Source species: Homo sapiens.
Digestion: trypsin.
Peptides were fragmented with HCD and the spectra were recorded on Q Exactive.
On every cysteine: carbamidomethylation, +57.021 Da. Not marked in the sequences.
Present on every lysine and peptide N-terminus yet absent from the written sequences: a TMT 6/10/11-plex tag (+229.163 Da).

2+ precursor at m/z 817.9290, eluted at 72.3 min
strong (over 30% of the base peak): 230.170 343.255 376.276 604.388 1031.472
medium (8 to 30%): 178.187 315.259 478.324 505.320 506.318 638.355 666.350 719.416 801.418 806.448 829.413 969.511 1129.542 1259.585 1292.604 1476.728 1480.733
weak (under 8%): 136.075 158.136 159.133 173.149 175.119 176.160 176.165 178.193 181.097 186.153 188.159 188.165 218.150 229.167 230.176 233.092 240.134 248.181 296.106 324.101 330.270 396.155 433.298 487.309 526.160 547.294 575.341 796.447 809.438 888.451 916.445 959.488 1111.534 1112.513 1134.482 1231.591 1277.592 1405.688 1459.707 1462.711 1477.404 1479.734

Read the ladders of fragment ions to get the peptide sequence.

The precursor at m/z 817.9290, charge 2+, has a neutral mass of 1633.843 Da.

Take water plus a proton (19.018) as the start and read the y series from the C-terminus:
y1 376.276: +357.258 = K(+229.16)
y2 505.320: +129.044 = E
y3 604.388: +99.068 = V
y4 719.416: +115.028 = D
y5 806.448: +87.032 = S
y6 969.511: +163.063 = Y
y7 1129.542: +160.031 = C(+57.02)
y8 1292.604: +163.062 = Y
Going from the last y ion to the whole peptide (MH+): 342.25 = L/I with the terminal +229.16

Reading the b ions from the N-terminus, with a proton (1.007) as the start:
b1 343.255: +342.248 = L/I with the terminal +229.16
b2 506.318: +163.063 = Y
b3 666.350: +160.032 = C(+57.02)
b4 829.413: +163.063 = Y
b5 916.445: +87.032 = S
b6 1031.472: +115.027 = D
b8 1259.585: +228.113 = perhaps D + L/I, or E + V, or M + P (order unknown)
Taking water and the last b ion from MH+ leaves 357.26 = K(+229.16)

So the match is LYCYSDVEK, and its mass works out to 1633.843 Da. The mass differences alone cannot distinguish L from I.

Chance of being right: 0.99
Interpreted peaks:
Y immonium	136.075
tag ion	230.170
internal YC-CO	296.106
a1	315.259
internal YC	324.101
b1	343.255
y1	376.276
a2	478.324
y2-H2O	487.309
y2	505.320
b2	506.318
internal CYSD	526.160
y3	604.388
a3	638.355
b3	666.350
y4	719.416
a4	801.418
y5	806.448
b4	829.413
a5	888.451
b5	916.445
y6	969.511
b6	1031.472
y7-H2O	1111.534
y7	1129.542
a8	1231.591
b8	1259.585
y8	1292.604